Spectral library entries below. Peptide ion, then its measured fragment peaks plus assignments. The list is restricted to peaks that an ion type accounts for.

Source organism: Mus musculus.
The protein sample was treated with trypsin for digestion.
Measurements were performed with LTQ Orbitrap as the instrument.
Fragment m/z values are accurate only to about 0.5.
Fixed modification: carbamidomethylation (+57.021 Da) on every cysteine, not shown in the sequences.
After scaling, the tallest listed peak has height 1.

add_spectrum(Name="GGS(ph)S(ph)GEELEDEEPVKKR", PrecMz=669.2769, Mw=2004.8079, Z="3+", MZ=[443.50, 500.82, 565.47, 621.80, 636.80, 686.39, 751.14, 908.27], I=[0.04, 0.05, 0.05, 0.06, 1.00, 0.04, 0.03, 0.02], assignment=["y_7++", "y_8++", "y_9++", "y_10++", "parent-H3PO4+++", "y_11++", "y_12++", "b_9-H3PO4+"])
Probability correct: 0.99